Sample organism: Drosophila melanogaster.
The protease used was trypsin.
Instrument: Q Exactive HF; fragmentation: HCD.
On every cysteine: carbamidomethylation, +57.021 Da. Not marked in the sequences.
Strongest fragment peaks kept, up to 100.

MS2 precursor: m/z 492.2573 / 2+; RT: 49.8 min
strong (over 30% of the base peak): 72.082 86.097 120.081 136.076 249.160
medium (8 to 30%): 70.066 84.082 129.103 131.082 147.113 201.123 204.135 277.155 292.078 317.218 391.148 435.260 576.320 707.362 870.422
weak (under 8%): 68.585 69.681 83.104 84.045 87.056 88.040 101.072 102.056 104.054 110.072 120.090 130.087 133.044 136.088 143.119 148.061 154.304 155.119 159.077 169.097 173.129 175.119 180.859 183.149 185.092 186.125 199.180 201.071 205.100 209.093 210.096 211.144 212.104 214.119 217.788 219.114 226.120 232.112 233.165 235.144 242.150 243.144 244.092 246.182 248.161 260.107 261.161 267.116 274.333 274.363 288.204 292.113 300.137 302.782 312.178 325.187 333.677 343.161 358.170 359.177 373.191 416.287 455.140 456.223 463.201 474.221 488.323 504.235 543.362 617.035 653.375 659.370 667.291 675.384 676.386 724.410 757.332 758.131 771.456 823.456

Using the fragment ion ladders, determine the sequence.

The precursor appears at m/z 492.2573 with charge 2+; its neutral mass is 982.500 Da.

Series: y; read from: C-terminus; start: water plus a proton (19.018):
y1 147.113: +128.095 = K
y2 204.135: +57.022 = G
y3 317.218: +113.083 = L/I
y4 416.287: +99.069 = V
y5 576.320: +160.033 = C(+57.02)
y6 707.362: +131.042 = M
y7 870.422: +163.060 = Y
Last y ion to MH+: 113.09 = L/I

b ladder from the N-terminus, baseline proton = 1.007:
b2 277.155: +276.148 = a mass that would fit L/I + Y
b? 667.291: +390.136 = an unresolved gap
Mass difference, last b ion to MH+ minus H2O: 298.21 = an unresolved gap

Answer: the peptide is LYMCVLGK, with calculated mass 982.498 Da. The mass differences alone cannot distinguish L from I.

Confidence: firm
Fragment assignments: 147.113 -> y1 | 204.135 -> y2 | 317.218 -> y3 | 416.287 -> y4 | 576.320 -> y5 | 707.362 -> y6 | 870.422 -> y7 | 277.155 -> b2 | 667.291 -> b5 | 129.103 -> y1-H2O | 130.087 -> y1-NH3 | 186.125 -> y2-H2O | 249.160 -> a2 | 232.112 -> int(CV-CO) | 260.107 -> int(CV) | 292.078 -> int(MC) | 373.191 -> int(CVL) | 391.148 -> int(MCV) | 455.140 -> int(YMC) | 504.235 -> int(MCVL) | 72.082 -> immonium V | 84.082 -> immonium K-NH3 | 86.097 -> immonium L/I | 104.054 -> immonium M | 133.044 -> immonium C(cam) | 136.076 -> immonium Y